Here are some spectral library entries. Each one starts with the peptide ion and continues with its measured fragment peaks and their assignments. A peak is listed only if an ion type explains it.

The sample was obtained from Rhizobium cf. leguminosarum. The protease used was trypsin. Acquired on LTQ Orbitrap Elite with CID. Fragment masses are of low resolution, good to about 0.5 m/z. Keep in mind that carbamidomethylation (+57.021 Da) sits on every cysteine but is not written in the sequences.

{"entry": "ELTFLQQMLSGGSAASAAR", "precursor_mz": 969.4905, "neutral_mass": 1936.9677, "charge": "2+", "productMz": [834.2, 747.2, 1334.5, 604.2, 1078.4, 1206.4, 947.5, 1335.5, 1104.5, 1191.4, 690.2, 797.7, 1086.5, 860.2, 973.2, 1534.6, 1535.6, 732.2, 546.2, 835.2, 842.3, 1447.6, 1173.4, 404.1], "int": [100, 69, 64, 54, 51, 41, 34, 29, 28, 27, 25, 22, 22, 21, 21, 19, 19, 18, 18, 17, 17, 16, 16, 15], "label": ["y10", "y9", "y14", "b5", "y12", "y13", "y11", "y14 isotope", "b9", "b10", "y8", "y16++", "b9-H2O", "b7", "b8-H2O", "b15", "b15 isotope", "b6", "y6", "y10 isotope", "b7-H2O", "y15", "b10-H2O", "y4"]}
Estimated confidence: 0.99

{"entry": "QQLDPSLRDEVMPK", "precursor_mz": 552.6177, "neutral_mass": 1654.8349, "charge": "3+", "productMz": [586.3, 643.7, 700.8, 485.2], "int": [100, 16, 9, 4], "label": ["y10++", "y11++", "y12++", "b4"]}
Estimated confidence: 0.99